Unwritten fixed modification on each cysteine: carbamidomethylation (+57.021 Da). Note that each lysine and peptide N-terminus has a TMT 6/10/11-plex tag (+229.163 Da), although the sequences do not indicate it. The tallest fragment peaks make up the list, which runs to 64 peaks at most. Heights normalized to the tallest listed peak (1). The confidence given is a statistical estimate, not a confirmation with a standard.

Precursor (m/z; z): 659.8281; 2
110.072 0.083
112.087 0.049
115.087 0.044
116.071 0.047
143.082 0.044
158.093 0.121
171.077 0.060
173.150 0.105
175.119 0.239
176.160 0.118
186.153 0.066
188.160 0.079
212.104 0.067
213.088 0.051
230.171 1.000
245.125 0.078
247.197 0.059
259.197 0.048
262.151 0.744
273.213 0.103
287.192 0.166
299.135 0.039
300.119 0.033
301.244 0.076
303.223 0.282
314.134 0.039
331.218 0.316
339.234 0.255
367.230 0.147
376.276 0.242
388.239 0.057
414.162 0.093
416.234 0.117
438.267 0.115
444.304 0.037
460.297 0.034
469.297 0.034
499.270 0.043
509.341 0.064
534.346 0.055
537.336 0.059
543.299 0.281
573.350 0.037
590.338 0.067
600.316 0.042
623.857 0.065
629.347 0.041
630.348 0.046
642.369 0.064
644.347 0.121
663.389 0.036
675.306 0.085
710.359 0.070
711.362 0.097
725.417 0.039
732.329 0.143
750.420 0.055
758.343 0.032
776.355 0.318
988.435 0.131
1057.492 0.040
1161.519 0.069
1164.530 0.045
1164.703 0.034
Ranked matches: {"TPDTPNSDSR": "high, 99%"}
Precursor mass error: +4.0 ppm
From protein: Serine/threonine-protein kinase N2 (Pkn2, Q8BWW9)
Protein positions: 121-130
Organism: Mus musculus
Order not shown by the fragments: P2-D3, P5-D8
Annotated peaks:
110.072 0.083 <?>
112.087 0.049 <immonium R-NH3>
115.087 0.044 <?>
116.071 0.047 <?>
143.082 0.044 <?>
158.093 0.121 <y(1)-NH3+>
171.077 0.060 <?>
173.150 0.105 <?>
175.119 0.239 <y(1)+>
176.160 0.118 <?>
186.153 0.066 <?>
188.160 0.079 <?>
212.104 0.067 <?>
213.088 0.051 <?>
230.171 1.000 <tag ion>
245.125 0.078 <y(2)-NH3+>
247.197 0.059 <?>
259.197 0.048 <?>
262.151 0.744 <y(2)+>
273.213 0.103 <?>
287.192 0.166 <?>
299.135 0.039 <PNS internal>
300.119 0.033 <?>
301.244 0.076 <?>
303.223 0.282 <a(1)+>
314.134 0.039 <PDT internal>
331.218 0.316 <b(1)+>
339.234 0.255 <?>
367.230 0.147 <?>
376.276 0.242 <?>
388.239 0.057 <?>
414.162 0.093 <PNSD internal>
416.234 0.117 <?>
438.267 0.115 <?>
444.304 0.037 <?>
460.297 0.034 <?>
469.297 0.034 <?>
499.270 0.043 <?>
509.341 0.064 <?>
534.346 0.055 <?>
537.336 0.059 <?>
543.299 0.281 <b(3)+>
573.350 0.037 <?>
590.338 0.067 <?>
600.316 0.042 <?>
623.857 0.065 <?>
629.347 0.041 <?>
630.348 0.046 <?>
642.369 0.064 <?>
644.347 0.121 <b(4)+>
663.389 0.036 <?>
675.306 0.085 <y(6)+>
710.359 0.070 <?>
711.362 0.097 <?>
725.417 0.039 <?>
732.329 0.143 <?>
750.420 0.055 <?>
758.343 0.032 <y(7)-H2O+>
776.355 0.318 <y(7)+>
988.435 0.131 <y(9)+>
1057.492 0.040 <b(8)+>
1161.519 0.069 <?>
1164.530 0.045 <?>
1164.703 0.034 <?>

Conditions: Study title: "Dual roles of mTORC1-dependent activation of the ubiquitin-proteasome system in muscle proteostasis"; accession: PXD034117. organism=Mus musculus. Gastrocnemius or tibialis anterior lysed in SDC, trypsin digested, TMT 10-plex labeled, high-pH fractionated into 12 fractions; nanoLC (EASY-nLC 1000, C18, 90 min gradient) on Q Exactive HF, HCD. Conditions of this sample: material: skeletal muscle. Digestion enzyme: trypsin. The instrument was Q Exactive HF.